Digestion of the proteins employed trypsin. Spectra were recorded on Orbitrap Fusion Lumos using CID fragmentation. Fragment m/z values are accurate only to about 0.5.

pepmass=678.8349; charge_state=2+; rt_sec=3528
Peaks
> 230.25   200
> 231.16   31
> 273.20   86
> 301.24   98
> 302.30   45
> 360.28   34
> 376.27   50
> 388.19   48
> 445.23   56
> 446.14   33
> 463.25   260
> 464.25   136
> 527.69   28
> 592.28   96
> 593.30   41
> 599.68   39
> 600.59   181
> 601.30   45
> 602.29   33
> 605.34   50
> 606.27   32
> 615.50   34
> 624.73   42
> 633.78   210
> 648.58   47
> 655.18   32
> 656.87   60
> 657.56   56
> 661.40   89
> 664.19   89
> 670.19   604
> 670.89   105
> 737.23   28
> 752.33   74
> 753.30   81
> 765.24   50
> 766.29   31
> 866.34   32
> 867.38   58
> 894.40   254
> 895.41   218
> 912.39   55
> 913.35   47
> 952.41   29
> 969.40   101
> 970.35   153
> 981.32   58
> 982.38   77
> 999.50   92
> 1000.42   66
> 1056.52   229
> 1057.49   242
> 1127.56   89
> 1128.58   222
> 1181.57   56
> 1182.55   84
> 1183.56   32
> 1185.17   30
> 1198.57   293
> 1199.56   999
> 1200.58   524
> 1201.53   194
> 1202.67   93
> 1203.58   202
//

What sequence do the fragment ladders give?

The uncharged mass of the precursor at m/z 678.8349 (2+) is 1355.655 Da.

y ladder, read from the C-terminal end, beginning with water plus a proton (19.018):
y1 376.27: +357.25 = K(+229.16)
y2 463.25: +86.98 = S
y3 592.28: +129.03 = E
y4 752.33: +160.05 = C(+57.02)
y5 912.39: +160.06 = C(+57.02)
y6 969.40: +57.01 = G
y7 1056.52: +87.12 = S
Step from the final y ion to the whole peptide (MH+): 300.14 = A with the terminal +229.16

b series, read from the N-terminus, beginning at a proton (1.007):
b1 301.24: +300.23 = A with the terminal +229.16
b2 388.19: +86.95 = S
b3 445.23: +57.04 = G
b4 605.34: +160.11 = C(+57.02)
b5 765.24: +159.90 = C(+57.02)
b6 894.40: +129.16 = E
b7 981.32: +86.92 = S
Beyond the last b ion, up to the whole peptide (MH+, less water): 357.33 = K(+229.16)

The matched peptide reads (+229.16)-ASGC(+57.02)C(+57.02)ESK(+229.16) and has a calculated mass of 1355.658 Da.

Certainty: 0.99
Fragment assignments: a1 at 273.20; b1 at 301.24; a2 at 360.28; y1 at 376.27; b2 at 388.19; b3 at 445.23; y2 at 463.25; y3 at 592.28; y3 M+1 at 593.30; b4 at 605.34; parent-H2O++ at 670.19; y4 at 752.33; b5 at 765.24; b5 M+1 at 766.29; a6 at 866.34; b6 at 894.40; y5 at 912.39; y6-NH3 at 952.41; y6 at 969.40; b7 at 981.32; y7 at 1056.52